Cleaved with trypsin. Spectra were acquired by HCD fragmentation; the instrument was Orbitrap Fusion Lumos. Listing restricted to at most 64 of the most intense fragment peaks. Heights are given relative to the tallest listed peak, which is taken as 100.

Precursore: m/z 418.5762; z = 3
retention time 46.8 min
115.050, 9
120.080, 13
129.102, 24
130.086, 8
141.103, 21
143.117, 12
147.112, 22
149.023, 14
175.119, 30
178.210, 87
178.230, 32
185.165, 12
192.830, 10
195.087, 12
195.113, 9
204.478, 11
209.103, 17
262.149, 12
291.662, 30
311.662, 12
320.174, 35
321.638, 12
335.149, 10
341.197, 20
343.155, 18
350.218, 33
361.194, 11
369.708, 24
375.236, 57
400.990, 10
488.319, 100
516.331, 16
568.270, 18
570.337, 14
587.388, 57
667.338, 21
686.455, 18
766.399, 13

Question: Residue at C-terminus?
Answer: That is arginine (R).

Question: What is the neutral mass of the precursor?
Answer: 1252.707 Da. Working: subtract the proton mass 1.00728 from the m/z, then multiply by 3.

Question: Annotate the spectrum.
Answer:
y1 175.119
y2 262.149
y3 375.236
y4 488.319
y5 587.388
y6 686.455
b2 195.087
b4 568.270
b5 667.338
b6 766.399

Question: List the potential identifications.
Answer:
- HGMK(gg)VVLISR: 0.99

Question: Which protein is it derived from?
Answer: Very-long-chain 3-oxoacyl-CoA reductase (HSD17B12, Q53GQ0), residues 73 to 82.

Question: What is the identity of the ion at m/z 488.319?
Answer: That peak, m/z 488.319, is y4: the last 4 residues (LISR), charge 1+.

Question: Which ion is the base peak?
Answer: The peak at m/z 488.319 comes from y4, that is, the last 4 residues (LISR), charge 1+.